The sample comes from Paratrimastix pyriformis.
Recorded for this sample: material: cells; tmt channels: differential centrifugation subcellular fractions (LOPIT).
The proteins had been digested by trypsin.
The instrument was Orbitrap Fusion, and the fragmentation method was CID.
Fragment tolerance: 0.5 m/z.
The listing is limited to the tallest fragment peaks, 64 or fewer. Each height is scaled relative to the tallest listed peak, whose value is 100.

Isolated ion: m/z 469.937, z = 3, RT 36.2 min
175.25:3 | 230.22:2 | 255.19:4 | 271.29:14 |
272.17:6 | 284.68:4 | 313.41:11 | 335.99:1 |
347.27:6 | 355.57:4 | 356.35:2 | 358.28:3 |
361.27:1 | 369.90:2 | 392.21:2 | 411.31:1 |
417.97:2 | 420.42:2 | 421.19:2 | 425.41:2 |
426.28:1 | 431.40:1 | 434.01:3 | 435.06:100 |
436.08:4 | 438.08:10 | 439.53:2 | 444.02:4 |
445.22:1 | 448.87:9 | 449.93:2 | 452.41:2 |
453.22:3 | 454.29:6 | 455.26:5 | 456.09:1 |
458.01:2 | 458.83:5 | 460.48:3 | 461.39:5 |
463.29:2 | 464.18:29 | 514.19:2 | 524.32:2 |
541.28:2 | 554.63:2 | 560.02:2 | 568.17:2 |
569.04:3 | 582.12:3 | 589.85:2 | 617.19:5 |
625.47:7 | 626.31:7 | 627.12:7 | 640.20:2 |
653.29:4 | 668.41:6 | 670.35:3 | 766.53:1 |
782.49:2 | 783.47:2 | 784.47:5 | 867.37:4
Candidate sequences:
1. [+229.1629]-SHNGIELRPR, 98%
Modified residues: a TMT 6/10/11-plex tag on the N-terminus
Calculated monoisotopic mass: 1406.7945 Da
Intensity explained: 25%
Backbone bonds with an ion: 6 of 9
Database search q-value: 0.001
From protein: CRE-RME-8 protein (PAPYR_609, A0ABQ8UXX0)
Location: 237-246
Protein's organism: Paratrimastix pyriformis
Precursor neutral mass: 1406.789 Da
Residues whose order the peaks leave open: S1-H2, N3-G4, L7-R8
Identified fragments:
175.25 y1+
271.29 y4++
670.35 y5+
454.29 b2+
625.47 b4+
313.41 b4++
867.37 b6+
569.04 b8++
255.19 y2-NH3+
524.32 y4-NH3+
464.18 parent-H2O+++